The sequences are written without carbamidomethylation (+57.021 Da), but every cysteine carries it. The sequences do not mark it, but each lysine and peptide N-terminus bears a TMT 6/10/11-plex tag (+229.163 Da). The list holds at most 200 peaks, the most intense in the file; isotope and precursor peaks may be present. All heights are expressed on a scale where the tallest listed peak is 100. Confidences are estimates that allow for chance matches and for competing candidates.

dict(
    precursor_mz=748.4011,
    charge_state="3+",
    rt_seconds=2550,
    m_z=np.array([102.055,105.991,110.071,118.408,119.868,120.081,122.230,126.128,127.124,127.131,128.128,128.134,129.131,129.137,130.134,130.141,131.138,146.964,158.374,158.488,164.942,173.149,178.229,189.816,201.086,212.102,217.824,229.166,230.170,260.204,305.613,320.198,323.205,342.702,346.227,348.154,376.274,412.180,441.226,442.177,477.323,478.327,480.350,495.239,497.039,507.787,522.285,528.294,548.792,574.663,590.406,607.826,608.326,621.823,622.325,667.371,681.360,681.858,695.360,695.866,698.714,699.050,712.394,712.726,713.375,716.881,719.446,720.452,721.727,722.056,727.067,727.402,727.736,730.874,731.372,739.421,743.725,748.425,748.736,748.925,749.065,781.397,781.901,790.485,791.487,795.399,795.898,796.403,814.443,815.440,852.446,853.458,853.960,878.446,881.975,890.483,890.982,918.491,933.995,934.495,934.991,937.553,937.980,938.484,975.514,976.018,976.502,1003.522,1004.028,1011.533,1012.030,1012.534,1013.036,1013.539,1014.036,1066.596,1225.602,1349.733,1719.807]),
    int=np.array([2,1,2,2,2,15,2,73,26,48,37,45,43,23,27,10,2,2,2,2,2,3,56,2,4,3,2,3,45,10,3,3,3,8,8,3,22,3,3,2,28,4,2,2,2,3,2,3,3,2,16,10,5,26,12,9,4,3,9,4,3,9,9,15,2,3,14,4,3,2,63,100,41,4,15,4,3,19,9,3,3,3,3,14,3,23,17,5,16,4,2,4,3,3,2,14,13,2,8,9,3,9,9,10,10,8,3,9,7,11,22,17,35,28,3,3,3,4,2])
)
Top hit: M[Oxidation]SQRFPNAEFAEITK (prob. 99%)
Modifications: oxidation on M1; Cleavages seen: 9 of 14; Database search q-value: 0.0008; Protein match: Albumin (Alb, P02770); Protein positions: 243-257; Organism: Rattus norvegicus; Observed mass: 2242.181 Da; Stretches of unproven order: Q3-A8
What each peak is: y1 at 376.27, y2 at 477.32, y3 at 590.41, y4 at 719.45, y5 at 790.49, y6 at 937.55, y7 at 1066.60, y13²⁺ at 890.48, y14²⁺ at 934.00, y13-NH3²⁺ at 881.98, b3-CH4SO at 528.29, b4-NH3 at 731.37, precursor-CH4SO³⁺ at 727.07, internal AEF at 348.15, internal PNAE at 412.18, imm(E) at 102.06, imm(F) at 120.08, whole tag at 230.17, reporter at 126.13, reporter at 127.12, reporter at 127.13, reporter at 128.13, reporter at 128.13, reporter at 129.13, reporter at 129.14, reporter at 130.13, reporter at 130.14, reporter at 131.14, y2+i at 478.33, y4+i at 720.45, precursor-CH4SO³⁺+i at 727.40, precursor-CH4SO³⁺+2i at 727.74, y5+i at 791.49, y13²⁺+i at 890.98, y14²⁺+i at 934.50, y14²⁺+2i at 934.99

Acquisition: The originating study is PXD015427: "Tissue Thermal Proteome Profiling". Species: Rattus norvegicus. Peptides were produced with trypsin as the protease. The mass spectrometer used was Q Exactive, with HCD as the fragmentation method.